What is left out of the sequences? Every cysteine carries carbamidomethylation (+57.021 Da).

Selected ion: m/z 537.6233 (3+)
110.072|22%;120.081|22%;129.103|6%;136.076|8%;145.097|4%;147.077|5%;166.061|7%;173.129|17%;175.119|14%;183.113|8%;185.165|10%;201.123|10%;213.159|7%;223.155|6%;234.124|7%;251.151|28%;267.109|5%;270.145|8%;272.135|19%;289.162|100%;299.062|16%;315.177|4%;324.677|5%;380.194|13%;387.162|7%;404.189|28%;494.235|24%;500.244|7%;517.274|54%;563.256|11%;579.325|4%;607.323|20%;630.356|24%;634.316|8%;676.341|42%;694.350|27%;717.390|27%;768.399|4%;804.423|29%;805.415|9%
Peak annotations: y2 289.162; y4 517.274; b6-H2O 676.341; y7 804.423; y3 404.189; b2 251.151; b6 694.350; y6 717.390; b4 494.235; y5 630.356; imm. H 110.072; b5 607.323; y2-NH3 272.135; int LS-CO 173.129; y1 175.119; b3 380.194; int LS 201.123; int LS-H2O 183.113; y4-NH3 500.244; y3-NH3 387.162; a2 223.155; int HE 267.109; a5 579.325
Proposed peptide: LHENLSLSSLLDNR [99%]
Mods: none | Explained intensity: 79% | Cleavages seen: 12 of 13 | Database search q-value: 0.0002 | From protein: ribose-phosphate diphosphokinase (prs, S5ZSN3) | Observed mass: 1609.848 Da | Residues the ladder does not order: L1-H2

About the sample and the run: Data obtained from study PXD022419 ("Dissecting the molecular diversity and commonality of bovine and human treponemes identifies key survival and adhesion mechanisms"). For digestion, trypsin was used. Mass spectrometer: Q Exactive.